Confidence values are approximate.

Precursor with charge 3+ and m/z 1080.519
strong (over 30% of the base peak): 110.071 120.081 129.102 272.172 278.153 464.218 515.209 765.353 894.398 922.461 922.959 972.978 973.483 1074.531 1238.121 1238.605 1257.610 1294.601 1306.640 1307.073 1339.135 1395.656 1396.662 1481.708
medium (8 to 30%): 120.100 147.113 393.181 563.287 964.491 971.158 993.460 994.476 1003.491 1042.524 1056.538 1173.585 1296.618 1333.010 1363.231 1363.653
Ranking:
#1 DVDNALHEVIQ(deam)TWGHKTPEEAAAYVADMK (70%)
Precursor neutral mass: 3238.535 Da
Marked peaks:
110.071 immonium H
129.102 y1-H2O
147.113 y1
278.153 y2
393.181 y3
464.218 y4
515.209 b5
563.287 y5
765.353 b7
894.398 b8
922.959 b16 2+
973.483 b17 2+
993.460 b9
994.476 y18-NH3 2+
1074.531 precursor-H2O 3+
1173.585 y21 2+
1238.121 y22 2+
1257.610 b23 2+
1294.601 y12
1306.640 y23 2+
1339.135 b24 2+
1395.656 y13
1396.662 y13 M+1
1481.708 b27 2+

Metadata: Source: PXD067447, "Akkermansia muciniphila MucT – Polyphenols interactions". Origin (species): Akkermansia muciniphila ATCC BAA-835. The sample: strain: MucT (ATCC BAA-835); material: cells; medium: basal medium; treatment: vehicle control; time: 21 h. Proteins were proteolysed with trypsin. These are HCD spectra acquired on Orbitrap Exploris 480.